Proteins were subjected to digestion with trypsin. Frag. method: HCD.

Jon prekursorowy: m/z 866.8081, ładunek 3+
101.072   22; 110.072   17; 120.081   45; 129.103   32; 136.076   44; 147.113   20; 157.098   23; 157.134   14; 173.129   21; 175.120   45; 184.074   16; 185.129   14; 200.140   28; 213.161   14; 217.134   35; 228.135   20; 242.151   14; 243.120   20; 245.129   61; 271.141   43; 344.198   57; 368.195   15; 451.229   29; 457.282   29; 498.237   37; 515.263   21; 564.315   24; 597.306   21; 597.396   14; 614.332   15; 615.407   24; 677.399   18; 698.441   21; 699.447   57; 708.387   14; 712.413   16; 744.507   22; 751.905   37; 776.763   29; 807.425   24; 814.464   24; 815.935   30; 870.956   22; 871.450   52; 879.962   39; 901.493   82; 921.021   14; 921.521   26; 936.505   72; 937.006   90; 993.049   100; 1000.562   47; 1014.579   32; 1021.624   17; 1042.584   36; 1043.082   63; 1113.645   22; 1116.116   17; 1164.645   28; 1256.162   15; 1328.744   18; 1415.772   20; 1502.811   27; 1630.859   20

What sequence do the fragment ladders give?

Precursor m/z = 866.8081, charge = 3+, neutral mass = 2597.402 Da.

The y series goes from the C-terminus, and its starting value is water plus a proton (19.018):
y1 175.120: +156.102 = R
y3 451.229: +276.109 = maybe E + F; order not shown
y4 564.315: +113.086 = L/I
y5 677.399: +113.084 = L/I
y6 814.464: +137.065 = H
y7 901.493: +87.029 = S
y8 1000.562: +99.069 = V
y9 1113.645: +113.083 = L/I
y11 1328.744: +215.099 = maybe N + T, or Q + S; order not shown
y12 1415.772: +87.028 = S
y13 1502.811: +87.039 = S
y14 1630.859: +128.048 = Q
Spacing between the final y ion and MH+: 967.55 = an unread stretch

b series, reading in from the N-terminus, initial value a proton (1.007):
b ion 157.098: +156.091 = maybe R, or G + V; order not shown
b ion 271.141: +114.043 = N
b ion 368.195: +97.054 = P
b ion 515.263: +147.068 = F
b ion 614.332: +99.069 = V

Across the two ladders, b 614.332 to the complement of y 1630.859: 354.23 = an unread stretch

Reading, N- to C-terminus: [gap 156.091]NPFV[gap 354.23]QSS[gap 215.099]LVSHLL[gap 276.109]R (unresolved stretches are given as masses). Leu and Ile weigh the same, so both are written L.

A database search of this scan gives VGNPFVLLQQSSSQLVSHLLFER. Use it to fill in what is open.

VG weighs 156.090, for the gap of 156.091.
LLQ weighs 354.227, for the gap of 354.23.
SQ weighs 215.091, for the gap of 215.099.
FE weighs 276.111, for the gap of 276.109.
Calculated mass 2597.397 Da; observed 2597.402 Da.

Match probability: 99%
Assignments: 993.05 [y17^2] | 937.01 [y16^2 isotope] | 901.49 [y7] | 936.51 [y16^2] | 1043.08 [y18^2 isotope] | 245.13 [PF internal] | 344.20 [PFV internal] | 871.45 [y15-NH3^2] | 1000.56 [y8] | 120.08 [immonium F] | 175.12 [y1] | 271.14 [b3] | 879.96 [y15^2] | 498.24 [b5-NH3] | 751.91 [y13^2] | 1042.58 [y18^2] | 217.13 [PF-CO internal] | 129.10 [a2] | 815.94 [y14^2] | 451.23 [y3] | 776.76 [y20^3] | 457.28 [PFVL internal] | 1164.65 [y20^2] | 1502.81 [y13] | 814.46 [y6] | 807.43 [y14-NH3^2] | 564.32 [y4] | 157.10 [b2] | 101.07 [immonium Q] | 1113.65 [y9] | 870.96 [y15-H2O^2] | 515.26 [b5] | 597.31 [b6-NH3] | 1630.86 [y14] | 1415.77 [y12] | 1328.74 [y11] | 677.40 [y5] | 1116.12 [y19^2] | 110.07 [immonium H] | 368.20 [b4] | 614.33 [b6] | 708.39 [y12^2] | 242.15 [LQ internal] | 213.16 [VL internal]